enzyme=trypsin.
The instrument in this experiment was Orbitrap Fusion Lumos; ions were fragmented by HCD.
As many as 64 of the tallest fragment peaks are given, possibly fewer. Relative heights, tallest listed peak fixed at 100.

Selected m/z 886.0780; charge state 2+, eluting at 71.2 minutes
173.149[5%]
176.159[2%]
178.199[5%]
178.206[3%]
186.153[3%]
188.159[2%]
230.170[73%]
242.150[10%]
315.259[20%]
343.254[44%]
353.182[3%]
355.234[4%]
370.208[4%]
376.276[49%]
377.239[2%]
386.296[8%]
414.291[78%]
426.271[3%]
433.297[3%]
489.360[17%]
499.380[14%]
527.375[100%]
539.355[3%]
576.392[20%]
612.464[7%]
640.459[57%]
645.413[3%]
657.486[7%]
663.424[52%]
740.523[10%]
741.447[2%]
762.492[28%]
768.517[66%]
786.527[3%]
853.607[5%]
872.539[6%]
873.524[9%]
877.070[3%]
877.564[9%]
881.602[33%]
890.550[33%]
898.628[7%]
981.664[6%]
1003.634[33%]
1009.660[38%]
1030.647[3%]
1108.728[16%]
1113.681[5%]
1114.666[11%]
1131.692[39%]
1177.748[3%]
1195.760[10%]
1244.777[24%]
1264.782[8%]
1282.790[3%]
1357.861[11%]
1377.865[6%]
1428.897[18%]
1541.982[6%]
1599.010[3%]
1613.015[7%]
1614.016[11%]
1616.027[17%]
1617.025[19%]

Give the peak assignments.
230.170: tag ion | 242.150: IQ internal | 315.259: a1 | 343.254: b1 | 355.234: LIQ internal | 370.208: QLQ internal | 376.276: y1 | 386.296: a2 | 414.291: b2 | 426.271: ALIQ internal | 489.360: y2 | 499.380: a3 | 527.375: b3 | 576.392: y3 | 612.464: a4 | 640.459: b4 | 645.413: y4-H2O | 663.424: y4 | 740.523: a5 | 762.492: y5 | 768.517: b5 | 853.607: a6 | 872.539: y6-H2O | 873.524: y6-NH3 | 877.070: prec-H2O²⁺ | 877.564: prec-NH3²⁺ | 881.602: b6 | 890.550: y6 | 981.664: a7 | 1003.634: y7 | 1009.660: b7 | 1108.728: b8 | 1113.681: y8-H2O | 1114.666: y8-NH3 | 1131.692: y8 | 1177.748: b9-H2O | 1195.760: b9 | 1244.777: y9 | 1264.782: b10-H2O | 1282.790: b10 | 1357.861: y10 | 1377.865: b11-H2O | 1428.897: y11

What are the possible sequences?
[TMT6plex]-LALIQLQVSSIK[TMT6plex]
Certainty: very strong